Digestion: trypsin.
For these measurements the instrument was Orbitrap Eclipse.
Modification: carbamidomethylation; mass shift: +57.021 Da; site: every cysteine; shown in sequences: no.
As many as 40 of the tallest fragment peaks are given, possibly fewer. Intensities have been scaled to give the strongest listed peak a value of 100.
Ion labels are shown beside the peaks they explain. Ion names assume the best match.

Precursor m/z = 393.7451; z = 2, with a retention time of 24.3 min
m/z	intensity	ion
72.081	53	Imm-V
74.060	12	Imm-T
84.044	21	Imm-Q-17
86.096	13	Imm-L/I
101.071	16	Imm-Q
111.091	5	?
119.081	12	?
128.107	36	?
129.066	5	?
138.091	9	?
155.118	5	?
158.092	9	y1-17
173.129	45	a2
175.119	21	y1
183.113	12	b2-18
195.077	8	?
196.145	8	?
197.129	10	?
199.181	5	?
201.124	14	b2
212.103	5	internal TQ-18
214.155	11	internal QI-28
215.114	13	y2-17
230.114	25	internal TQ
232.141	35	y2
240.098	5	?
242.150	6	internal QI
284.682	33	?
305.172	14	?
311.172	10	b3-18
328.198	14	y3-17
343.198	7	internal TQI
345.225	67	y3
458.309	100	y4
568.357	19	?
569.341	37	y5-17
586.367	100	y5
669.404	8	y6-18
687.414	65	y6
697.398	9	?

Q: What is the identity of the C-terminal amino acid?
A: It is arginine (R).

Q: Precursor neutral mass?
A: 785.476 Da; that is (m/z − 1.00728) times 2.

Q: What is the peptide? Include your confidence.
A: VTQILGR (almost certain, 99%)

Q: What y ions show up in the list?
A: y1, y2, y3, y4, y5 and y6.